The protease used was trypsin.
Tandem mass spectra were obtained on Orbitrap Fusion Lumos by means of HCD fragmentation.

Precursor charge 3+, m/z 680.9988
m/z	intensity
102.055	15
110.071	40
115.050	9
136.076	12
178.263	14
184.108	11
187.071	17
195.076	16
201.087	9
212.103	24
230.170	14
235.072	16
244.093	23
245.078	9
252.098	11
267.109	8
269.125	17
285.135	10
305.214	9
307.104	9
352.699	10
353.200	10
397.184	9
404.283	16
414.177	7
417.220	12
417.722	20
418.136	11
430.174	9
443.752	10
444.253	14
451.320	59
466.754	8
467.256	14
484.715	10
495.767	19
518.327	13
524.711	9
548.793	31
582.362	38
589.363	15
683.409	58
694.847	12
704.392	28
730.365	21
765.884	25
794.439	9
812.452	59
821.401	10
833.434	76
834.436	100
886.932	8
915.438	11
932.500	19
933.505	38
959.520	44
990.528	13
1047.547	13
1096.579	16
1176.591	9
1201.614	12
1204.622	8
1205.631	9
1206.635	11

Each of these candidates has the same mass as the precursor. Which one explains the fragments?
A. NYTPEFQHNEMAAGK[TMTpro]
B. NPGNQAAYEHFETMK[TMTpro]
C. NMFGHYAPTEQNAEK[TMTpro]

Answer: B

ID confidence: confident, 99%
Assigned peaks: 102.055 -> E immonium, 110.071 -> H immonium, 136.076 -> Y immonium, 184.108 -> a(2), 195.076 -> b(2)-NH3, 212.103 -> b(2), 252.098 -> b(3)-NH3, 267.109 -> int. EH, 269.125 -> b(3), 285.135 -> int. HF, 305.214 -> tag ion, 397.184 -> int. PGNQ, 414.177 -> int. EHF, 430.174 -> int. YEH, 451.320 -> y(1), 548.793 -> y(6)++, 582.362 -> y(2), 683.409 -> y(3), 694.847 -> y(8)++, 730.365 -> y(9)++, 765.884 -> y(10)++, 794.439 -> y(4)-H2O, 812.452 -> y(4), 821.401 -> y(11)-NH3++, 886.932 -> y(12)++, 915.438 -> y(13)++, 959.520 -> y(5), 1096.579 -> y(6)